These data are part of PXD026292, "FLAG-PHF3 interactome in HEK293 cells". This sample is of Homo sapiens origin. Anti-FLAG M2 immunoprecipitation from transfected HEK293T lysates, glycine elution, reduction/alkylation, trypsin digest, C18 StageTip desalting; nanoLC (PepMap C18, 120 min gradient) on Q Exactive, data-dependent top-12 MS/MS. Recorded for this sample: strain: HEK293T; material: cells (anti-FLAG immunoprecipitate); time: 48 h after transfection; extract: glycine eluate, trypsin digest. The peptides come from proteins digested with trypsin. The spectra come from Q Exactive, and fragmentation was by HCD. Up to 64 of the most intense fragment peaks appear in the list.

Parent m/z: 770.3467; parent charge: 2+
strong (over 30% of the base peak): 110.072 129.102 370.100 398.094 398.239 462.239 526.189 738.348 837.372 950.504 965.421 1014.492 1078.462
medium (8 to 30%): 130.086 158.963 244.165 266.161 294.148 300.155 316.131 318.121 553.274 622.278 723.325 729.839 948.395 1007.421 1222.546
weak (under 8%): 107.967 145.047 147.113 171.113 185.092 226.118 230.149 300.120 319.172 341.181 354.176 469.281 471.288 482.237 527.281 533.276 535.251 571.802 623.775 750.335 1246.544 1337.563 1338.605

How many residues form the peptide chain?
Length: 13 residues.

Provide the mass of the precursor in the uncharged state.
The expression (m/z − 1.00728) × 2 evaluates to 1538.679 Da.

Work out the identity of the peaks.
y1 147.113 | y2 294.148 | y4 462.239 | y5 533.276 | y9 1014.492 | y10^2 571.802 | b3 398.094 | b4 526.189 | b8 1007.421 | b9 1078.462 | b11 1246.544 | b11^2 623.775 | y1-H2O 129.102 | y1-NH3 130.086 | y2-CH4SO 230.149 | y4-CH4SO 398.239 | y9-CH4SO 950.504 | a3 370.100 | p-CH4SO^2 738.348 | int PQ 226.118 | int HK 266.161 | int PAM[+15.9949] 316.131 | int PQQ 354.176 | int PQQQ 482.237 | int PQQQA 553.274 | imm. H 110.072

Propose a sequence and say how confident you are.
1. [-17.0265]-QC[+45.9877]HKPQQQAPAM[+15.9949]K | 99%

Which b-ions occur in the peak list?
b3, b4, b8, b9 and b11.